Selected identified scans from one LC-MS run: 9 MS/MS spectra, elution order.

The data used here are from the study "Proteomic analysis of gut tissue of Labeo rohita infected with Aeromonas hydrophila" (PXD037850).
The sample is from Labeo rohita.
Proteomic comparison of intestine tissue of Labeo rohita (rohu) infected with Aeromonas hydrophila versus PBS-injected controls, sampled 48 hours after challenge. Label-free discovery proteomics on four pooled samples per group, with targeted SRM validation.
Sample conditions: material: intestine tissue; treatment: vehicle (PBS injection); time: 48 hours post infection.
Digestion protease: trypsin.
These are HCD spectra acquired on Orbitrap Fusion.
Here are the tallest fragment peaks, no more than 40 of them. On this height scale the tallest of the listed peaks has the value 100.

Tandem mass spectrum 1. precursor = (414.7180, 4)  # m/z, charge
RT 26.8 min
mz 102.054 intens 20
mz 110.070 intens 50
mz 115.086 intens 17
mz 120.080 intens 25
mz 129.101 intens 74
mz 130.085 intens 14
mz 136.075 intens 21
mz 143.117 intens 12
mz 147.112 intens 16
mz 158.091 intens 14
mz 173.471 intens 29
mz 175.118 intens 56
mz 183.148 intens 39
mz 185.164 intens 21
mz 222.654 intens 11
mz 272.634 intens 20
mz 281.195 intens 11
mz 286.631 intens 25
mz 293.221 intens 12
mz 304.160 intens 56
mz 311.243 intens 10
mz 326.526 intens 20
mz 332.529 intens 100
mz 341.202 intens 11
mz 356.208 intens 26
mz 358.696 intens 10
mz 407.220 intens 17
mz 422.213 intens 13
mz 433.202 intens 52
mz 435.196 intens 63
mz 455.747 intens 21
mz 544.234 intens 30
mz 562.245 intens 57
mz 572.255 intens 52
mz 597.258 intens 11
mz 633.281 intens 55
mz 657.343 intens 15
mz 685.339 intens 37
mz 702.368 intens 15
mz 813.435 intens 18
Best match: RYDHLKPIAEEER - confident
Calculated mass: 1654.8427 Da
Backbone bonds with an ion: 10 of 12
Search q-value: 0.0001
Measured neutral mass: 1654.843 Da
Identified fragments: 102.05 -> E immonium, 110.07 -> H immonium, 136.08 -> Y immonium, 158.09 -> y1-NH3, 175.12 -> y1, 286.63 -> b4++, 304.16 -> y2, 407.22 -> b6++, 422.21 -> y7++, 433.20 -> y3, 435.20 -> b3, 455.75 -> b7++, 544.23 -> y4-H2O, 562.25 -> y4, 572.26 -> b4, 633.28 -> y5, 657.34 -> a5, 685.34 -> b5, 813.44 -> b6

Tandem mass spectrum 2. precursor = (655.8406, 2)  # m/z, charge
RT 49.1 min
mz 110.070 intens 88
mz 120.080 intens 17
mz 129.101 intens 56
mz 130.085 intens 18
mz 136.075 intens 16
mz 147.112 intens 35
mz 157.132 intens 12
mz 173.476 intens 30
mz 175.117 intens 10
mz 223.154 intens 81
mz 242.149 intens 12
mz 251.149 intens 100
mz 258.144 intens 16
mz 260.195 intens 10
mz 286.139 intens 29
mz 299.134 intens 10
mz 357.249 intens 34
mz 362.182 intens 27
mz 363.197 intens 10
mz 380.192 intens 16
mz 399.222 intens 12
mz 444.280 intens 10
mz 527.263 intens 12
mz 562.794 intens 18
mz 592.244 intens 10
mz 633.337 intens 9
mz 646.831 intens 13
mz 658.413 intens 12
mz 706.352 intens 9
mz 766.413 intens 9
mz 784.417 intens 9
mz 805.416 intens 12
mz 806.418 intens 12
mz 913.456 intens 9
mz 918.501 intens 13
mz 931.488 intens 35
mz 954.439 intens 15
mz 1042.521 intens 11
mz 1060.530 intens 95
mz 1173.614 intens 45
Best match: HLEFEPNSPLK - confident
Calculated mass: 1309.6667 Da
Backbone bonds with an ion: 8 of 10
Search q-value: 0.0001
Source protein: LIM domain only 7-like isoform X7 (ROHU_007823, A0A498MEA4)
Measured neutral mass: 1309.667 Da
Identified fragments: 110.07 -> H immonium, 120.08 -> F immonium, 129.10 -> y1-H2O, 130.09 -> y1-NH3, 147.11 -> y1, 223.15 -> a2, 251.15 -> b2, 260.20 -> y2, 299.13 -> PNS internal, 357.25 -> y3, 362.18 -> b3-H2O, 380.19 -> b3, 444.28 -> y4, 527.26 -> b4, 646.83 -> precursor-H2O++, 766.41 -> y7-H2O, 784.42 -> y7, 931.49 -> y8, 954.44 -> b8, 1042.52 -> y9-H2O, 1060.53 -> y9, 1173.61 -> y10

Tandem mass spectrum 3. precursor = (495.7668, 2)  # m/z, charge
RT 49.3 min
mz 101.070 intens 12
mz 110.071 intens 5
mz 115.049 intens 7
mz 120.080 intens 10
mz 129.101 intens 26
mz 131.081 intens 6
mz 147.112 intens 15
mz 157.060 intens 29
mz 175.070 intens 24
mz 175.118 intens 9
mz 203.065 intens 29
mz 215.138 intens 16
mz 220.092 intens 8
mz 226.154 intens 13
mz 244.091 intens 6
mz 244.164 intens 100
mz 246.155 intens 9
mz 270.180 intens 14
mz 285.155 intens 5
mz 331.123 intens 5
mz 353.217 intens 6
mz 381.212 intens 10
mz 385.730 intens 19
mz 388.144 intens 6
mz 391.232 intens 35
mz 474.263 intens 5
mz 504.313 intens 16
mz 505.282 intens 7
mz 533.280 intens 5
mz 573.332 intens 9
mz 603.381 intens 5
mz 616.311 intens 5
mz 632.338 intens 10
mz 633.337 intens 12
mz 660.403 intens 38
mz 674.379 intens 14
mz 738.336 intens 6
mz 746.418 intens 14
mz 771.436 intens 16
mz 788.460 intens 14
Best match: SDQGVLFPK - confident
Calculated mass: 989.5182 Da
Backbone bonds with an ion: 7 of 8
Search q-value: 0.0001
Source protein: Fructose-bisphosphate aldolase B (H4Q32_021293, A0ABQ8M3J7)
Measured neutral mass: 989.519 Da
Identified fragments: 101.07 -> Q immonium, 120.08 -> F immonium, 129.10 -> y1-H2O, 147.11 -> y1, 175.07 -> a2, 203.07 -> b2, 226.15 -> y2-H2O, 244.09 -> DQ internal, 244.16 -> y2, 270.18 -> GVL internal, 285.16 -> QGV internal, 331.12 -> b3, 388.14 -> b4, 391.23 -> y3, 504.31 -> y4, 603.38 -> y5, 660.40 -> y6, 771.44 -> y7-NH3, 788.46 -> y7

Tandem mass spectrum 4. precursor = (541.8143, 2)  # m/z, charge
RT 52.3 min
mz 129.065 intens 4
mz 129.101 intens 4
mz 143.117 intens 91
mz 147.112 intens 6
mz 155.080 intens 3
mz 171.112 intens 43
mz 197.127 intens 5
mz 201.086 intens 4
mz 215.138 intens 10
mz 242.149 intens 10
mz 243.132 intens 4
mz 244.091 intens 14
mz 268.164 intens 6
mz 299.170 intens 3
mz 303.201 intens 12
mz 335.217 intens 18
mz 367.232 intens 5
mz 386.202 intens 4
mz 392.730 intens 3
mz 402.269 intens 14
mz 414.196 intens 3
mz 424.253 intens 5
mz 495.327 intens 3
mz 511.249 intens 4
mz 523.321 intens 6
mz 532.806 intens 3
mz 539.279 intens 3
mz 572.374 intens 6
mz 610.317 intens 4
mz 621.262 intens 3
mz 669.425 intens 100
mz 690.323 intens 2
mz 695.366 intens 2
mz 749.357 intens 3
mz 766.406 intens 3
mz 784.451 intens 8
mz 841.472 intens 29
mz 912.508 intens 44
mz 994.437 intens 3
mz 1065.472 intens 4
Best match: GLAGDPGIVGVK - confident
Calculated mass: 1081.6132 Da
Backbone bonds with an ion: 8 of 11
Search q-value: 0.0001
Measured neutral mass: 1081.614 Da
Identified fragments: 129.07 -> AG internal, 129.10 -> y1-H2O, 143.12 -> a2, 147.11 -> y1, 155.08 -> PG internal, 171.11 -> b2, 242.15 -> b3, 244.09 -> AGD internal, 268.16 -> PGI internal, 299.17 -> b4, 303.20 -> y3, 335.22 -> y7++, 367.23 -> PGIV internal, 386.20 -> a5, 392.73 -> y8++, 402.27 -> y4, 414.20 -> b5, 424.25 -> PGIVG internal, 511.25 -> b6, 523.32 -> PGIVGV internal, 532.81 -> precursor-H2O++, 572.37 -> y6, 669.43 -> y7, 784.45 -> y8, 841.47 -> y9, 912.51 -> y10
Likely interfering peptide: LEAEIANMKDEMAR [z=3] - 243.13 -> b2, 621.26 -> y5, 749.36 -> y6, 994.44 -> y8, 1065.47 -> y9

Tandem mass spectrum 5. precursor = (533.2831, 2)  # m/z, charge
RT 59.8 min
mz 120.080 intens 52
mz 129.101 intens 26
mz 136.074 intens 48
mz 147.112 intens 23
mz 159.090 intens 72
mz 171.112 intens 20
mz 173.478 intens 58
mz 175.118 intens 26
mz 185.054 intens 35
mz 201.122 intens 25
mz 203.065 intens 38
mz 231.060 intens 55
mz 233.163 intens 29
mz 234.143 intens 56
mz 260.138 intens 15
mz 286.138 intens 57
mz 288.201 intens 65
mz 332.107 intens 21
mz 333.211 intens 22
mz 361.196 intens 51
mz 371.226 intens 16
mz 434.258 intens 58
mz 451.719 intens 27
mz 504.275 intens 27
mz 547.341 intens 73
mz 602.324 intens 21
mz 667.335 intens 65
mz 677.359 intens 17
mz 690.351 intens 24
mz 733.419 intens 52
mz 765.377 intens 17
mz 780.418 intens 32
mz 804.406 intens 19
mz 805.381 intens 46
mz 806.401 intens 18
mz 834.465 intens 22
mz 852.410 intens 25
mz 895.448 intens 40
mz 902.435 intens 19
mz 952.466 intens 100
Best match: IGDLYTDLR - confident
Calculated mass: 1064.5502 Da
Backbone bonds with an ion: 7 of 8
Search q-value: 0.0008
Source protein: Spectrin beta chain (ROHU_022866, A0A498LI98)
Measured neutral mass: 1064.552 Da
Identified fragments: 136.07 -> Y immonium, 171.11 -> b2, 175.12 -> y1, 286.14 -> b3, 288.20 -> y2, 504.28 -> y4, 667.34 -> y5, 780.42 -> y6, 895.45 -> y7, 952.47 -> y8
Likely interfering peptide: DDTWITVSK [z=2] - 147.11 -> y1, 231.06 -> b2, 234.14 -> y2, 332.11 -> b3, 333.21 -> y3, 434.26 -> y4, 547.34 -> y5, 733.42 -> y6, 834.47 -> y7

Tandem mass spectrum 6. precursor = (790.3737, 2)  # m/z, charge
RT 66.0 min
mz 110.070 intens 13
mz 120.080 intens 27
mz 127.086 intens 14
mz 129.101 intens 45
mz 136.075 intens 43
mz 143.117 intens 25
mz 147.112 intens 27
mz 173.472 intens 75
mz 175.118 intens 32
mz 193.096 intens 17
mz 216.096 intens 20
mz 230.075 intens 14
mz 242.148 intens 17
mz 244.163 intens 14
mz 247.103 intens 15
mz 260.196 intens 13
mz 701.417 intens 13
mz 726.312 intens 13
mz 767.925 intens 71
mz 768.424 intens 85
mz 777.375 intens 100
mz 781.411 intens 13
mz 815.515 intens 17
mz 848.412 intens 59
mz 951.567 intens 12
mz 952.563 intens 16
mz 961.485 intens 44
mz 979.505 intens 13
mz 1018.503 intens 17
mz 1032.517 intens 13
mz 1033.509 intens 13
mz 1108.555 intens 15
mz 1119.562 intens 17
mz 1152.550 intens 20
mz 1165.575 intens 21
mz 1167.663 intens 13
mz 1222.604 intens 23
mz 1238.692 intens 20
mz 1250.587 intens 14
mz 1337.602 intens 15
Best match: GGDQGGFLAPSSDMIK - confident
Calculated mass: 1578.7348 Da
Backbone bonds with an ion: 8 of 15
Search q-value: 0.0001
Source protein: Secretogranin-2 (H4Q32_004485, A0ABQ8MYG3)
Measured neutral mass: 1578.733 Da
Identified fragments: 120.08 -> F immonium, 129.10 -> y1-H2O, 147.11 -> y1, 230.08 -> b3, 260.20 -> y2, 777.38 -> y7, 848.41 -> y8, 1108.56 -> y10, 1165.58 -> y11, 1222.60 -> y12

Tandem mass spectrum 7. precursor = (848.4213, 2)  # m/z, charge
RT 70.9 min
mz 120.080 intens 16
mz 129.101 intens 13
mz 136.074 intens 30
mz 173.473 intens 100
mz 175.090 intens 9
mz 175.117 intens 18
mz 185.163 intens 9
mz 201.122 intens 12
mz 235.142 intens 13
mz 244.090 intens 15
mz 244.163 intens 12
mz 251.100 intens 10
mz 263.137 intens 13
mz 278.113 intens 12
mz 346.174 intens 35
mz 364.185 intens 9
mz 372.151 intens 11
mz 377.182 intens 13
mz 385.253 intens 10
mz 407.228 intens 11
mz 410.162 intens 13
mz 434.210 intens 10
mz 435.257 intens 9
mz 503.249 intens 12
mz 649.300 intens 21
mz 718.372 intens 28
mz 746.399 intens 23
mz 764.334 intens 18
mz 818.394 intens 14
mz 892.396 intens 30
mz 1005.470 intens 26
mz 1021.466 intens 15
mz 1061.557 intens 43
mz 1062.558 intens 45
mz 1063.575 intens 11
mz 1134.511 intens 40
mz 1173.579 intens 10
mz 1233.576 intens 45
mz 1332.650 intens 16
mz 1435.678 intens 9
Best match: YSLVVELQDGGTC[+57.0215]VR - confident
Calculated mass: 1694.8298 Da
Backbone bonds with an ion: 10 of 14
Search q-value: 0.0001
Measured neutral mass: 1694.828 Da
Identified fragments: 136.07 -> Y immonium, 175.12 -> y1, 251.10 -> b2, 346.17 -> b3-H2O, 364.19 -> b3, 434.21 -> y3, 503.25 -> y9++, 649.30 -> y6, 764.33 -> y7, 892.40 -> y8, 1005.47 -> y9, 1134.51 -> y10, 1233.58 -> y11, 1332.65 -> y12

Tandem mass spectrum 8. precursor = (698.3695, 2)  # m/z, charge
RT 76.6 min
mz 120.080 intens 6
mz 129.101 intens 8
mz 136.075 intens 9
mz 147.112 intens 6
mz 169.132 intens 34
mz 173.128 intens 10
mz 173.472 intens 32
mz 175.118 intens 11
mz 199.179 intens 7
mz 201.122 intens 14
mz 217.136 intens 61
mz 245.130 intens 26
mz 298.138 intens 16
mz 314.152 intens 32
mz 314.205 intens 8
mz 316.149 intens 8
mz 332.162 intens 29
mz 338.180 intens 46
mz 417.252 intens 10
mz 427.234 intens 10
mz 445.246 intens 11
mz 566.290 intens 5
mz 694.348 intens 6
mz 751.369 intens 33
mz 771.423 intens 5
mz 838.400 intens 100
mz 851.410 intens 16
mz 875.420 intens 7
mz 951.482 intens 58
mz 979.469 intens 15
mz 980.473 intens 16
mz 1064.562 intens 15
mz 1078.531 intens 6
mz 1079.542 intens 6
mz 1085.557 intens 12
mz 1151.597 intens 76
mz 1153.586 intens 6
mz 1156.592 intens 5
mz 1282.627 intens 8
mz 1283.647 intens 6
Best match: IMSLLSGQLDYR - confident
Calculated mass: 1394.7228 Da
Backbone bonds with an ion: 10 of 11
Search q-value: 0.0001
Measured neutral mass: 1394.724 Da
Identified fragments: 136.08 -> Y immonium, 173.13 -> SL-CO internal, 175.12 -> y1, 201.12 -> SL internal, 217.14 -> a2, 245.13 -> b2, 314.15 -> b3-H2O, 314.21 -> SLL internal, 332.16 -> b3, 338.18 -> y2, 417.25 -> a4, 427.23 -> b4-H2O, 445.25 -> b4, 566.29 -> y4, 694.35 -> y5, 751.37 -> y6, 838.40 -> y7, 951.48 -> y8, 1064.56 -> y9, 1151.60 -> y10, 1282.63 -> y11
Likely interfering peptide: DSIVQGFQWGTR [z=2] - 316.15 -> b3, 851.41 -> y7, 875.42 -> b8, 979.47 -> y8, 1078.53 -> y9

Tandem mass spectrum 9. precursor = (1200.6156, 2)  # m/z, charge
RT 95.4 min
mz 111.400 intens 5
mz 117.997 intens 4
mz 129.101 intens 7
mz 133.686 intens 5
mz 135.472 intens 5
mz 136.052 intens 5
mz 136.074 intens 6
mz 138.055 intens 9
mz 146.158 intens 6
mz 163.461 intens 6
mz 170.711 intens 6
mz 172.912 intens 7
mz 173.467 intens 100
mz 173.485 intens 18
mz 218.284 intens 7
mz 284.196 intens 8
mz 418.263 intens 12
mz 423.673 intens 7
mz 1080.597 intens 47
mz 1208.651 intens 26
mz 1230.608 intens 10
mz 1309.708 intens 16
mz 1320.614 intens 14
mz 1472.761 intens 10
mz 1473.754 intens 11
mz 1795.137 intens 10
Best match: IGIIGGC[+57.0215]QEYTGAPYFAAISALK - probable
Calculated mass: 2399.2195 Da
Backbone bonds with an ion: 6 of 22
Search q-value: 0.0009
Source protein: ATP-dependent (S)-NAD(P)H-hydrate dehydratase (ROHU_029128, A0A498LY36)
Measured neutral mass: 2399.217 Da
Identified fragments: 129.10 -> y1-H2O, 136.07 -> Y immonium, 284.20 -> b3, 418.26 -> y4, 1080.60 -> y10, 1208.65 -> y12, 1309.71 -> y13, 1320.61 -> b13, 1472.76 -> y14, 1473.75 -> y14 isotope